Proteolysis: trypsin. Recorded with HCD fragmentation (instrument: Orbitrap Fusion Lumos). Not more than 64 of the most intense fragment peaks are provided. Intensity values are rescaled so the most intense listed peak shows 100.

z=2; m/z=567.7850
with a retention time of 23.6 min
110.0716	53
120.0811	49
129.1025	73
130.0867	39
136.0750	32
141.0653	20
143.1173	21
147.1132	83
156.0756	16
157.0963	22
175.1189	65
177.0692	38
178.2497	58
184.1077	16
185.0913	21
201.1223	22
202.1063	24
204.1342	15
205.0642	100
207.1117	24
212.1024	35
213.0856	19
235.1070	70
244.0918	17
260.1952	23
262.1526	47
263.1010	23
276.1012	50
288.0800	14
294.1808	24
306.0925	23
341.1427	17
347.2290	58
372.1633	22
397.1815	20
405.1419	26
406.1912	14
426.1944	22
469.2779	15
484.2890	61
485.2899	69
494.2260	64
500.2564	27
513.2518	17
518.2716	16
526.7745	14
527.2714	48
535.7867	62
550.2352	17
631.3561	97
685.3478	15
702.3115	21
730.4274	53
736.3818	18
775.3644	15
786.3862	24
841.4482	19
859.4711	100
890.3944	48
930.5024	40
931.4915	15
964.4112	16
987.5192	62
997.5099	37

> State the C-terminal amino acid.
Lysine (K).

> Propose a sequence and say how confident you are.
M(+15.99)GAEVFHSLK (99%)

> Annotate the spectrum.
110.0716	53 [immonium H]
120.0811	49 [immonium F]
129.1025	73 [y1-H2O]
130.0867	39 [y1-NH3]
136.0750	32 [?]
141.0653	20 [b2-CH4SO]
143.1173	21 [?]
147.1132	83 [y1]
156.0756	16 [?]
157.0963	22 [?]
175.1189	65 [?]
177.0692	38 [a2]
178.2497	58 [?]
184.1077	16 [?]
185.0913	21 [?]
201.1223	22 [internal SL]
202.1063	24 [?]
204.1342	15 [?]
205.0642	100 [b2]
207.1117	24 [?]
212.1024	35 [b3-CH4SO]
213.0856	19 [?]
235.1070	70 [?]
244.0918	17 [?]
260.1952	23 [y2]
262.1526	47 [?]
263.1010	23 [?]
276.1012	50 [b3]
288.0800	14 [?]
294.1808	24 [?]
306.0925	23 [?]
341.1427	17 [b4-CH4SO]
347.2290	58 [y3]
372.1633	22 [?]
397.1815	20 [?]
405.1419	26 [b4]
406.1912	14 [?]
426.1944	22 [?]
469.2779	15 [?]
484.2890	61 [y4]
485.2899	69 [?]
494.2260	64 [?]
500.2564	27 [?]
513.2518	17 [?]
518.2716	16 [?]
526.7745	14 [?]
527.2714	48 [?]
535.7867	62 [p-CH4SO++]
550.2352	17 [?]
631.3561	97 [y5]
685.3478	15 [?]
702.3115	21 [?]
730.4274	53 [y6]
736.3818	18 [?]
775.3644	15 [?]
786.3862	24 [?]
841.4482	19 [y7-H2O]
859.4711	100 [y7]
890.3944	48 [?]
930.5024	40 [y8]
931.4915	15 [?]
964.4112	16 [?]
987.5192	62 [y9]
997.5099	37 [?]

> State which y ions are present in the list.
y1, y2, y3, y4, y5, y6, y7, y8 and y9.

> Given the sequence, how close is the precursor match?
We calculate m/z 567.7842, so the error is +1.3 ppm.

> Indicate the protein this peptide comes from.
Enolase (eno, Q2RLT8), residues 181 to 190; it is shared, with other genes numbering 1.